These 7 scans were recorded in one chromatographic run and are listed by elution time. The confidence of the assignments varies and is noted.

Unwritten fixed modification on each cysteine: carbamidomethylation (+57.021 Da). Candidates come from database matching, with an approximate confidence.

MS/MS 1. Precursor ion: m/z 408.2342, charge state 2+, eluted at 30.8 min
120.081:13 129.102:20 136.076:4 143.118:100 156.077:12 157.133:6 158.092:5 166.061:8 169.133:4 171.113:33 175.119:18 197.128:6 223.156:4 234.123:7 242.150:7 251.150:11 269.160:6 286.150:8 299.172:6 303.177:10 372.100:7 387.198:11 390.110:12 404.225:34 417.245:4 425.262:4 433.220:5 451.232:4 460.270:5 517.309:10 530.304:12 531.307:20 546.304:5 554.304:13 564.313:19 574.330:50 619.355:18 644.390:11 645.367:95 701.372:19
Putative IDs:
1) LHTPPLH as its M+1 isotope (tentative)
Ions assigned:
ion	m/z
y(1)	156.08
a(2)	223.16
b(2)	251.15
y(2)	269.16
b(5)	546.30
y(5)	564.31
y(6)	701.37

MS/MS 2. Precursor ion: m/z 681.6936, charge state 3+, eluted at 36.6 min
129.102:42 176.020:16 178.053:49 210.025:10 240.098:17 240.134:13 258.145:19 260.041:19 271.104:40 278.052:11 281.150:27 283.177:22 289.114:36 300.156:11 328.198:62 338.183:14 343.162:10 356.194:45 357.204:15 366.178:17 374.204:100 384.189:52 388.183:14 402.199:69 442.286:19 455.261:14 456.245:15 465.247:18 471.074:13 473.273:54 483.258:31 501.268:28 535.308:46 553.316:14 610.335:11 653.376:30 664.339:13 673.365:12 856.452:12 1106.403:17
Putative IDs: no confident match

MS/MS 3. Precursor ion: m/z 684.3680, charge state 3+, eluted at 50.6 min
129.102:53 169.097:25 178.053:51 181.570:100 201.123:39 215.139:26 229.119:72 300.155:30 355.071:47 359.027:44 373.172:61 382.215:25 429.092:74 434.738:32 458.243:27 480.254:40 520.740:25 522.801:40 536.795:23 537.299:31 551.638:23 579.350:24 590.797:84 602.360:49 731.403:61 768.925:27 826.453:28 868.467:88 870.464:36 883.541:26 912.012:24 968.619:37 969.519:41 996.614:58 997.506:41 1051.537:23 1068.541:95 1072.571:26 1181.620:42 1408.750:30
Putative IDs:
1) IDATNKNIIAEHEIRNIS (firm)
Theoretical neutral mass: 2050.0807 Da | Bond coverage: 10 of 17 | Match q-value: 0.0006 | Residues whose order the peaks leave open: I1-D2, T4-N5, N7-I8, I14-S18
Ions assigned:
ion	m/z
a(2)	201.12
b(2)	229.12
b(3)	300.16
y(7)++	434.74
y(5)	602.36
y(6)	731.40
y(13)++	768.93
y(7)	868.47
b(8)	870.46
y(8)	997.51
y(9)	1068.54
y(10)	1181.62
y(12)	1408.75

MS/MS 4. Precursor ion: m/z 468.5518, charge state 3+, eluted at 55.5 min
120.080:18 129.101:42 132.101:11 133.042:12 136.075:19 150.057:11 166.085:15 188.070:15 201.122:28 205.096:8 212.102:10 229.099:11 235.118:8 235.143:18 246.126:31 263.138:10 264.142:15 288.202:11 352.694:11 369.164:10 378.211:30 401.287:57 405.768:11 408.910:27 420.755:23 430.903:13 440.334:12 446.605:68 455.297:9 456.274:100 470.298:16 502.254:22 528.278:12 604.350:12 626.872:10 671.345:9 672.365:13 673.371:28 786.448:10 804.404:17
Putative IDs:
1) CLDPNPHFEKF (tentative)
Ions assigned:
ion	m/z
imm(F)	120.08
a(1)	133.04
y(1)	166.09
a(2)	246.13
y(6)	804.40

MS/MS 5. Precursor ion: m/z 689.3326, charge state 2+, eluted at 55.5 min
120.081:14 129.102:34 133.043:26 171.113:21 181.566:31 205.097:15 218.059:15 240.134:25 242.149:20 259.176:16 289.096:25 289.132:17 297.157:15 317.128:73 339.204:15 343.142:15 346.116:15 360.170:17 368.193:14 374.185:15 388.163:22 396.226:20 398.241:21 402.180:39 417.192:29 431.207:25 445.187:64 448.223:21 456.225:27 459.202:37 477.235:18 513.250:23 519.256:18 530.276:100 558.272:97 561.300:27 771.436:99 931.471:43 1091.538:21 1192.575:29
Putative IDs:
1) ANGGFCPITGERV (good)
Theoretical neutral mass: 1376.6507 Da | Bond coverage: 4 of 12 | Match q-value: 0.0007 | Residues whose order the peaks leave open: A1-N2, G3-F5, P7-I8, T9-V13
Ions assigned:
ion	m/z
imm(F)	120.08
imm(C(cam))	133.04
y(5)	561.30
y(7)	771.44
y(8)	931.47
y(11)	1192.58

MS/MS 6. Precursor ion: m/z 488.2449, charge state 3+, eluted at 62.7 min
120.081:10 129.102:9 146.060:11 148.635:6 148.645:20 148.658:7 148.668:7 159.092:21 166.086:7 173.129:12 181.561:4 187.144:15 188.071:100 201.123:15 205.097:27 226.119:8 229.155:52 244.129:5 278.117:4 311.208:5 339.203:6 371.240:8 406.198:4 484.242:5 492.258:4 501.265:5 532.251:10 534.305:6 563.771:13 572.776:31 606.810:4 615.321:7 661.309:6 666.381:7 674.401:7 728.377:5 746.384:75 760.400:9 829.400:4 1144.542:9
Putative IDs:
1) ESCRKPASLDIW as its M+1 isotope (good)
Theoretical neutral mass: 1460.7082 Da | Bond coverage: 4 of 11 | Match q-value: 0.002 | Residues whose order the peaks leave open: E1-K5, P6-A7, S8-D10
Ions assigned:
ion	m/z
imm(W)	159.09
y(1)	205.10
b(7)-H2O++	406.20
int. PASLD	484.24
y(9)-H2O++	534.31
b(10)-H2O++	563.77
b(10)++	572.78
b(5)	661.31
b(7)	829.40
b(10)	1144.54

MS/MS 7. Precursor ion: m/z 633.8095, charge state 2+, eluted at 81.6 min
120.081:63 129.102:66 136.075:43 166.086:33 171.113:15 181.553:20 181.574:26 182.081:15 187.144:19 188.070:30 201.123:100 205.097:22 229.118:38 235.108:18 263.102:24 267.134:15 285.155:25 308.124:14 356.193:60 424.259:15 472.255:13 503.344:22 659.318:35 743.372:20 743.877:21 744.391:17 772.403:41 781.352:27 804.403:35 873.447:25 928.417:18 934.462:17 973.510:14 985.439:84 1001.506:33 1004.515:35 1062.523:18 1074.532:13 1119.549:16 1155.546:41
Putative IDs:
1) FDSISRLDQW (firm)
Theoretical neutral mass: 1265.6041 Da | Bond coverage: 5 of 9 | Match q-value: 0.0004 | Residues whose order the peaks leave open: S3-I4, S5-D8
Ions assigned:
ion	m/z
imm(F)	120.08
y(1)	205.10
a(2)	235.11
b(2)	263.10
y(6)	804.40
b(8)	934.46
y(8)	1004.52
b(9)	1062.52
y(9)	1119.55

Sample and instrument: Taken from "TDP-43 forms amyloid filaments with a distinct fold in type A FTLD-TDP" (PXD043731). Sample from Homo sapiens. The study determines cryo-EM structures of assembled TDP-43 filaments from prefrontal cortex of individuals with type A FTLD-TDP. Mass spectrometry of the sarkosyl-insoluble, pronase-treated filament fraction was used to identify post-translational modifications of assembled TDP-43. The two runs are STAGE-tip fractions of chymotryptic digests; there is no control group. Protease for the digest: chymotrypsin. Instrument: Orbitrap Eclipse, HCD.